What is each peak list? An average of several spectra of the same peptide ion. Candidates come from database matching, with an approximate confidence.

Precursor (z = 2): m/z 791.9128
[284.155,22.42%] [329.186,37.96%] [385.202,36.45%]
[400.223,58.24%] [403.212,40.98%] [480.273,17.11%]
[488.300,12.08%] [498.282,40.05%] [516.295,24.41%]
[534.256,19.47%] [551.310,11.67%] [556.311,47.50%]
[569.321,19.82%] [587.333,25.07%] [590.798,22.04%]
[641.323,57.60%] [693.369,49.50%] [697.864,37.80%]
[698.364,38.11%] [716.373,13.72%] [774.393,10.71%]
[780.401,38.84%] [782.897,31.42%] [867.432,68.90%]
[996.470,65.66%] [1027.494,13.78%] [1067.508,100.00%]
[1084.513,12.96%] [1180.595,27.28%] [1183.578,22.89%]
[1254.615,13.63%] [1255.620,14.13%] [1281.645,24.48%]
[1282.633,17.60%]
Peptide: STITLAESSHGVAPGR
Confidence in the match: 99%
Modifications: none | Formula: C66H111N21O24 | Matched intensity: 96% | Backbone bonds with an ion: 12 of 15 | Residues the ladder does not order: S1-T2, P14-R16
Peak labels:
[284.155,22.42%][b3-18] [329.186,37.96%][y3] [385.202,36.45%][b4-18]
[400.223,58.24%][y4] [403.212,40.98%][b4] [480.273,17.11%][unassigned]
[488.300,12.08%][a5] [498.282,40.05%][b5-18] [516.295,24.41%][b5]
[534.256,19.47%][y11^2] [551.310,11.67%][unassigned] [556.311,47.50%][y6]
[569.321,19.82%][b6-18] [587.333,25.07%][b6] [590.798,22.04%][y12^2]
[641.323,57.60%][y13^2] [693.369,49.50%][y7] [697.864,37.80%][y14^2]
[698.364,38.11%][b7-18] [716.373,13.72%][b7] [774.393,10.71%][unassigned]
[780.401,38.84%][y8] [782.897,31.42%][precursor-18^2] [867.432,68.90%][y9]
[996.470,65.66%][y10] [1027.494,13.78%][b10] [1067.508,100.00%][y11]
[1084.513,12.96%][b11] [1180.595,27.28%][y12] [1183.578,22.89%][b12]
[1254.615,13.63%][b13] [1255.620,14.13%][b13 M+1] [1281.645,24.48%][y13]
[1282.633,17.60%][y13 M+1]

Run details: Sample source (organism): Zea mays. Fragmentation = CID.